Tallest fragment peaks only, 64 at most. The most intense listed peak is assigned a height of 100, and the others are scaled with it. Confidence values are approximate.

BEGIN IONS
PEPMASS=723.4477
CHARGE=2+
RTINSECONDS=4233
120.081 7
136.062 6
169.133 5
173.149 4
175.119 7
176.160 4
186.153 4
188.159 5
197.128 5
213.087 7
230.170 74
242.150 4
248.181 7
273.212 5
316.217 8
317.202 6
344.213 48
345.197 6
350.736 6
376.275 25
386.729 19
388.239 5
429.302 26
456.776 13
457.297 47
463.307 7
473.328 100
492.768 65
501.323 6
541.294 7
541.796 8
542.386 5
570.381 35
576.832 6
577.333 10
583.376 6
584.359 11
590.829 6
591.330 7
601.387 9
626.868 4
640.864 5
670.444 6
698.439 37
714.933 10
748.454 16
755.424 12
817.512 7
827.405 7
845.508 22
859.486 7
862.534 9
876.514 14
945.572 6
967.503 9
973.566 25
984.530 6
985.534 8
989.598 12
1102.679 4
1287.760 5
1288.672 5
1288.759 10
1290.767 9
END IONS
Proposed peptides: {"(tmt)-NIIQFQPK(tmt)": 0.99}
Elemental formula: C62[13C]8H114N14[15N]2O16
Calculated mass: 1444.8808 Da
Precursor mass error: +0.0 ppm
Explained intensity: 64%
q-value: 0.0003
Protein match: Tyrosine-protein phosphatase 99A (Ptp99A, P35832)
Position in protein: 770-777
Organism: Drosophila melanogaster
Neutral mass: 1444.881 Da
Order taken from the database: none
Matched peaks: 376.275 [y1+ +K(tmt)], 473.328 [y2+ +P], 601.387 [y3+ +Q], 748.454 [y4+ +F], 876.514 [y5+ +Q], 989.598 [y6+ +I], 1102.679 [y7+ +I], 344.213 [b1+ +(tmt)-N], 457.297 [b2+ +I], 570.381 [b3+ +I], 698.439 [b4+ +Q], 845.508 [b5+ +F], 973.566 [b6+ +Q], 583.376 [y3-H2O+], 584.359 [y3-NH3+], 859.486 [y5-NH3+], 316.217 [a1+], 429.302 [a2+], 542.386 [a3+], 670.444 [a4+], 817.512 [a5+], 945.572 [a6+], 714.933 [precursor-NH3++], 242.150 [int(IQ)], 120.081 [immonium F], 230.170 [intact tag]

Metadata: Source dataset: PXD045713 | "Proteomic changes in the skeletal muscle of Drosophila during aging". The sample derives from Drosophila melanogaster. Recorded for this sample: run type: fraction series; strain: w1118; material: thorax (skeletal muscle), male; mixed conditions: age 1 week and 8 weeks; fraction: 10. Proteolysis: trypsin. Spectra were recorded on Orbitrap Fusion using HCD fragmentation.